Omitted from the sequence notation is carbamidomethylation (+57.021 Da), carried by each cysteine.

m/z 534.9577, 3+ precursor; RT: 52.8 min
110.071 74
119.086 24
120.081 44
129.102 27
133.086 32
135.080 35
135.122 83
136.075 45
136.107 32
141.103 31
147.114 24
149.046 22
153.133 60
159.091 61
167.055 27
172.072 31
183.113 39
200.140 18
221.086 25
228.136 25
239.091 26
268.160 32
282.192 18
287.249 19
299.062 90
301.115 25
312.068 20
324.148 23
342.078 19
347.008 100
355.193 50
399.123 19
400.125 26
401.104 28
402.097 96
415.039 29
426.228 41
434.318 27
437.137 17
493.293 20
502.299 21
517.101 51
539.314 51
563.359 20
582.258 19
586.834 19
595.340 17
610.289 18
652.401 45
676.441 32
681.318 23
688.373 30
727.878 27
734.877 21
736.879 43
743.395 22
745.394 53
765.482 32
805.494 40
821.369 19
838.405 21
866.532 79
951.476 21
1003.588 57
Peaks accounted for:
- 110.07: imm(H)
- 135.12: y1-H2O+
- 136.11: y1-NH3+
- 153.13: y1+
- 159.09: imm(W)
- 172.07: internal-NG
- 200.14: a2+
- 228.14: b2+
- 268.16: y2+
- 301.12: internal-NGE
- 324.15: internal-WH
- 355.19: y3+
- 426.23: y4+
- 493.29: y9-H2O++
- 502.30: y9++
- 539.31: y5+
- 586.83: y10-NH3++
- 595.34: y10++
- 652.40: y6+
- 688.37: y12++
- 736.88: y13-NH3++
- 745.39: y13++
- 765.48: y7+
- 821.37: b7-NH3+
- 866.53: y8+
- 951.48: b8+
- 1003.59: y9+
ID: INGEWHTIILASDK(+6) 99%
Elemental formula: C66[13C]6H113N19O22
Precursor mass error: +0.2 ppm
Backbone bonds with an ion: 12 of 13
Order not shown by the fragments: G3-E4

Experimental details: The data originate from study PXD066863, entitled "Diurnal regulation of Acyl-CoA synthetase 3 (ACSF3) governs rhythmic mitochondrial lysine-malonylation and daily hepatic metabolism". The sample under study is from Mus musculus. The study asks how the mitochondrial enzyme ACSF3 drives daily rhythms of protein lysine malonylation and hepatic metabolism. Livers from control shRNA and Acsf3 knockdown mice were collected around the clock, spiked with a common heavy SILAC liver reference, and malonylated peptides were enriched and quantified. Sample conditions: material: liver; genotype: Acsf3 knockdown (sh-Acsf3); time: 21 hour; extract: anti-malonyl-lysine antibody enrichment; spike-in: heavy SILAC liver reference mix. Enzymatic digestion was performed using trypsin. Fragment spectra were generated by HCD and measured on Orbitrap Exploris 480.